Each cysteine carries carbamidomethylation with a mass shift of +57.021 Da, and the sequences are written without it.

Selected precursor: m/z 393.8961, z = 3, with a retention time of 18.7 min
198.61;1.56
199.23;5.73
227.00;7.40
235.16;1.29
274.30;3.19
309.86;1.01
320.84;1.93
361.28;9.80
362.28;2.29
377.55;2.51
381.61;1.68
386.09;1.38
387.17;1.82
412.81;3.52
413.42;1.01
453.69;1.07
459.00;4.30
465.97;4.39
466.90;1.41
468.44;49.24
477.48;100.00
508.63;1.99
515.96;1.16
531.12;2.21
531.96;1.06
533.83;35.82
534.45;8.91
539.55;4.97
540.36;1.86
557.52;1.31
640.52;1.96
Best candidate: IIEAIHEQVK [near certain]
Molecular formula: C53H90N14O16
Matched intensity: 59%
Bonds covered: 4 of 9
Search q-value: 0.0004
Peak annotations:
198.61;1.56 (unknown)
199.23;5.73 (a2)
227.00;7.40 (b2)
235.16;1.29 (unknown)
274.30;3.19 (unknown)
309.86;1.01 (unknown)
320.84;1.93 (unknown)
361.28;9.80 (unknown)
362.28;2.29 (unknown)
377.55;2.51 (y6²⁺)
381.61;1.68 (unknown)
386.09;1.38 (unknown)
387.17;1.82 (unknown)
412.81;3.52 (y7²⁺)
413.42;1.01 (unknown)
453.69;1.07 (unknown)
459.00;4.30 (b8-H2O²⁺)
465.97;4.39 (unknown)
466.90;1.41 (unknown)
468.44;49.24 (unknown)
477.48;100.00 (y8²⁺)
508.63;1.99 (unknown)
515.96;1.16 (unknown)
531.12;2.21 (unknown)
531.96;1.06 (unknown)
533.83;35.82 (y9²⁺)
534.45;8.91 (unknown)
539.55;4.97 (unknown)
540.36;1.86 (unknown)
557.52;1.31 (unknown)
640.52;1.96 (unknown)

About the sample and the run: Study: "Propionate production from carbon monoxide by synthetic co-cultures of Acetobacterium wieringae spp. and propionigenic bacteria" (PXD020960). Organisms in this study: Acetobacterium wieringae and Anaerotignum neopropionicum DSM 3847. The sample: strain: Acetobacterium wieringae strain JM + Anaerotignum neopropionicum DSM 3847; material: cell pellet; treatment: carbon monoxide with 20 mM acetate; medium: basal medium with 1 mM formate, 0.1 g/L yeast extract, 20 mM acetate, CO/N2/CO2 (50:30:20) headspace; time: day 15; extract: SDS lysate, in-gel trypsin digest; fraction: gel slice 2. Protease used: trypsin. Tandem mass spectra were obtained on LTQ Orbitrap by means of CID fragmentation. Fragments were measured at unit resolution, so match them within 0.5 m/z.